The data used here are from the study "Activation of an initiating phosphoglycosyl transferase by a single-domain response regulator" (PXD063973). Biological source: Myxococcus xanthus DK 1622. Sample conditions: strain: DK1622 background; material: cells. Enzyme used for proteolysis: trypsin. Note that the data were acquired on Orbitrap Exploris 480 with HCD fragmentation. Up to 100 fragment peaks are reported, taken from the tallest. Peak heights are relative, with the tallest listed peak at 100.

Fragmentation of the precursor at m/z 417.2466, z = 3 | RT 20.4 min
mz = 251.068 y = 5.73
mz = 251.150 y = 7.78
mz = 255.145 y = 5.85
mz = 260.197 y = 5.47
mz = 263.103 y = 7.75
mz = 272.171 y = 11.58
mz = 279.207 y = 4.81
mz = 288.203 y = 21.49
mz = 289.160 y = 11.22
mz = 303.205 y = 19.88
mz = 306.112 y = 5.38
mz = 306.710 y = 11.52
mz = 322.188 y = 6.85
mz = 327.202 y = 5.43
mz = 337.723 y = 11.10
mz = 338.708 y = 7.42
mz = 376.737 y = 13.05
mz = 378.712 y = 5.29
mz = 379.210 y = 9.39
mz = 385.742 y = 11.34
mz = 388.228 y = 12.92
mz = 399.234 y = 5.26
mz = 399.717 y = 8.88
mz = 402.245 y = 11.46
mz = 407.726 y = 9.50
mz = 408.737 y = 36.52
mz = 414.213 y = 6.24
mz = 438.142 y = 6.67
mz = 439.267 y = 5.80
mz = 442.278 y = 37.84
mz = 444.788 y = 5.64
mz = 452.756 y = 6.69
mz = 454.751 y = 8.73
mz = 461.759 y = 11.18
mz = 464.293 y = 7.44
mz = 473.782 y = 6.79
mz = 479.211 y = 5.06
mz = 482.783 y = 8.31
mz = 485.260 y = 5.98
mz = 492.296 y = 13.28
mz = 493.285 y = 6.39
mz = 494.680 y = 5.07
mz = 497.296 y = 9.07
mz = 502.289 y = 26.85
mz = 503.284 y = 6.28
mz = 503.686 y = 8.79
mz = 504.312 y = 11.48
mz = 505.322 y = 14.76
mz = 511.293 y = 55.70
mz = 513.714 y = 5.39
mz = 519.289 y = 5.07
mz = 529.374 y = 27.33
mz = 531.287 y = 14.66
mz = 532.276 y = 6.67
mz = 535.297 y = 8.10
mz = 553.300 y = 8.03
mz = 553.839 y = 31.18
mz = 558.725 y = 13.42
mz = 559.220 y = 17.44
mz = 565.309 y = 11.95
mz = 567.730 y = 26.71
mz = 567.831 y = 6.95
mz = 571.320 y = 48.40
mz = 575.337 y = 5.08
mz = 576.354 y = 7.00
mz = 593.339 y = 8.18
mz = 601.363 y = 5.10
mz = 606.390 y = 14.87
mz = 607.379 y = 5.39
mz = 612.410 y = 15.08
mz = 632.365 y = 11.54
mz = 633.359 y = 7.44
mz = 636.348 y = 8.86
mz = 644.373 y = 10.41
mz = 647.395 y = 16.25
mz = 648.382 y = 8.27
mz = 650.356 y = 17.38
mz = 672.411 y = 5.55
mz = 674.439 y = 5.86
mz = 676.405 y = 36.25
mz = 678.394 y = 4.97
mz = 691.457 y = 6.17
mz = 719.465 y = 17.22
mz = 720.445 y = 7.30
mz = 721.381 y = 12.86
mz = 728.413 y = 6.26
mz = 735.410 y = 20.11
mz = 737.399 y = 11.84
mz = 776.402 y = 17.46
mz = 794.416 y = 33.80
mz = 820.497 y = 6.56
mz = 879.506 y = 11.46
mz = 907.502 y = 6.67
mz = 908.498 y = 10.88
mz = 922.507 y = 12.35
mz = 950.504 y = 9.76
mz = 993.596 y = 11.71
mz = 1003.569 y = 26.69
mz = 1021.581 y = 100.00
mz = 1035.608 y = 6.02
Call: VKGLAHITGSGIP
Confidence: 0.98
Modified residues: none | Chemical formula: C56H96N16O16 | Precursor mass error: -0.8 ppm | Matched intensity: 24% | Backbone bonds with an ion: 7 of 12 | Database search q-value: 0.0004 | Source protein: Phosphoribosylformylglycinamidine cyclo-ligase (purM, Q1D8V5) | Organism: Myxococcus xanthus | Order not fixed by the main ion series: V1-H6
Peak identities: {"int LAH": 322.188, "int GLAH": 379.210, "b8-NH3++": 402.245, "b9++": 439.267, "b10-H2O++": 473.782, "b10++": 482.783, "b11-H2O++": 502.289, "b11++": 511.293, "y6": 531.287, "b12++": 567.831, "y7": 644.373, "b7": 719.465, "b8": 820.497, "b11-H2O": 1003.569, "b11": 1021.581}